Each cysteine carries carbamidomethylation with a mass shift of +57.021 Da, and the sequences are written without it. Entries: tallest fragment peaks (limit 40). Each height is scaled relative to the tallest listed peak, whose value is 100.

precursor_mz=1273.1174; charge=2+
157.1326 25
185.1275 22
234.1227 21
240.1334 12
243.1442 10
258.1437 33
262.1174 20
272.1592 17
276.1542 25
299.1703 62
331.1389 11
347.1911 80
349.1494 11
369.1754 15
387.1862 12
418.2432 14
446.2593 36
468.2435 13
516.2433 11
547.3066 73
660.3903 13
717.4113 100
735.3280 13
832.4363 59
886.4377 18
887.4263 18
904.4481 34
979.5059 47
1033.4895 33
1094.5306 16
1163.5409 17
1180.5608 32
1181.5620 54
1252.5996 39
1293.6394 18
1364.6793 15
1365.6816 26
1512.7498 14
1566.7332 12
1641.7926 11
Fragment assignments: 276.1542 y2 +EK, 347.1911 y3 +A, 446.2593 y4 +V, 547.3066 y5 +T, 660.3903 y6 +I, 717.4113 y7 +G, 832.4363 y8 +N[Deamidated], 979.5059 y9 +F, 1094.5306 y10 +D, 1181.5620 y11 +S, 1252.5996 y12 +A, 1365.6816 y13 +L, 1512.7498 y14 +F, 1641.7926 y15 +E, 185.1275 b2 +AI, 299.1703 b3 +N, 904.4481 b8, 1033.4895 b9 +E, 1180.5608 b10 +F, 1293.6394 b11 +L, 1364.6793 b12 +A, 1566.7332 b14 +SD, 258.1437 y2-H2O, 516.2433 b5-NH3, 886.4377 b8-H2O, 887.4263 b8-NH3, 1163.5409 b10-NH3, 157.1326 a2, 234.1227 int. NF-CO, 243.1442 int. NK, 262.1174 int. NF, 272.1592 int. LAS, 331.1389 int. NFS-H2O, 349.1494 int. NFS, 369.1754 int. KEE-H2O, 387.1862 int. KEE
ID: AINFSNKEEFLASDFN[Deamidated]GITVAEK (near certain)
PTMs: deamidation on N16
Chemical formula: C114H173N27O39
Error: -7.1 ppm
Matched intensity: 95%
Bond coverage: 16 of 22
From protein: Elongation factor Ts (tsf, A5FJI4)
Position in protein: 102-124
Observed mass: 2544.220 Da
Order not fixed by the main ion series: A1-I2, F4-E8, E22-K23

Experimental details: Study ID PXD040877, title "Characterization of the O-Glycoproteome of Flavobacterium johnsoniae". This one is from Flavobacterium johnsoniae UW101. Conditions of this sample: strain: UW101; material: soluble fraction; extract: SDS-PAGE gel bands, trypsin digest. Digestion of the proteins employed trypsin. These spectra were measured on Orbitrap Fusion Lumos.